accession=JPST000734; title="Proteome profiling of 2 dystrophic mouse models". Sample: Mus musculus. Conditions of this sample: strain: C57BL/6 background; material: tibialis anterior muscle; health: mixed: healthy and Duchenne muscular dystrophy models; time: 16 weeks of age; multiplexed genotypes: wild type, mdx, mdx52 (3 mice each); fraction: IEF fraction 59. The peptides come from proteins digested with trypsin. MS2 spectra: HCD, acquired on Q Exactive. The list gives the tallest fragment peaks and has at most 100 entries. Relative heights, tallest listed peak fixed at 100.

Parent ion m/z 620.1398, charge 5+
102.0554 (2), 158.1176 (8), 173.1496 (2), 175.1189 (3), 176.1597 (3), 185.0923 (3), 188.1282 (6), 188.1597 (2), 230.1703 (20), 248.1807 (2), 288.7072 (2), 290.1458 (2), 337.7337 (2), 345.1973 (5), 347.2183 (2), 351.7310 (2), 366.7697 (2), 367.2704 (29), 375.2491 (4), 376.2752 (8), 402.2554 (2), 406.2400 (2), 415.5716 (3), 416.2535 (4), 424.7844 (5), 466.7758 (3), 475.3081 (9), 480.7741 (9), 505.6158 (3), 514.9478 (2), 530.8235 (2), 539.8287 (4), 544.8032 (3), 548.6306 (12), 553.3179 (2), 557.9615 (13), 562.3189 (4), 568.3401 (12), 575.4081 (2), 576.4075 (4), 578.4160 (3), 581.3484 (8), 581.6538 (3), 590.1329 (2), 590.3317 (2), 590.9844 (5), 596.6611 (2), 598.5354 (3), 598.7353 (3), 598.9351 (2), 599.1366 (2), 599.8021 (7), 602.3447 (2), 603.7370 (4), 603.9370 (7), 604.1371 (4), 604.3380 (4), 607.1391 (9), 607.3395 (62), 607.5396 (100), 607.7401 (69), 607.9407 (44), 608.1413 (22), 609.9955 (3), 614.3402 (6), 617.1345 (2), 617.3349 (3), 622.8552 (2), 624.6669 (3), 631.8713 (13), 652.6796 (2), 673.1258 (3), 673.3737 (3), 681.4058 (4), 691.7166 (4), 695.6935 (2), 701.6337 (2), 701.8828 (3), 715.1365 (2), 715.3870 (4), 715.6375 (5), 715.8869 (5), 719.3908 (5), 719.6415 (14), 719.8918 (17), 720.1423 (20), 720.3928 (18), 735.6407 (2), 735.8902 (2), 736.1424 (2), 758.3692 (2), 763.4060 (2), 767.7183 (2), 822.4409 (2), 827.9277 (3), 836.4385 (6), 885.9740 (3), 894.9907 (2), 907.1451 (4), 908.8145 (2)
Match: [TMT6plex]-DK[TMT6plex]EEQRPSNEVTM[Oxidation]ETDK[TMT6plex]K[TMT6plex]
Confidence: almost certain
Modifications: a TMT 6/10/11-plex tag on the N-terminus, a TMT 6/10/11-plex tag on K2, oxidation on M13, a TMT 6/10/11-plex tag on K17 and a TMT 6/10/11-plex tag on K18; Molecular formula: C119[13C]16H226N30[15N]4O45S; Mass error: +1.5 ppm; Explained intensity: 57%; Bond coverage: 15 of 17; Source protein: Protein FAM114A2 (Fam114a2, Q8VE88); Location: 213-230; Precursor neutral mass: 3095.663 Da; Stretches of unproven order: P7-N9
Explained peaks: 376.28 y1 | 367.27 y2 2+ | 424.78 y3 2+ | 475.31 y4 2+ | 539.83 y5 2+ | 345.20 b1 | 351.73 b2 2+ | 416.25 b3 2+ | 480.77 b4 2+ | 544.80 b5 2+ | 622.86 b6 2+ | 415.57 b6 3+ | 514.95 b9 3+ | 836.44 b10 2+ | 557.96 b10 3+ | 885.97 b11 2+ | 590.98 b11 3+ | 624.67 b12 3+ | 530.82 y5-H2O 2+ | 604.34 y6-H2O 2+ | 614.34 b6-NH3 2+ | 763.41 b9-NH3 2+ | 827.93 b10-NH3 2+ | 607.34 precursor-CH4SO 5+ | 102.06 immonium E | 230.17 cleaved tag | 607.54 precursor-CH4SO 5+ isotope | 607.74 precursor-CH4SO 5+ 2nd isotope | 607.94 precursor-CH4SO 5+ 3rd isotope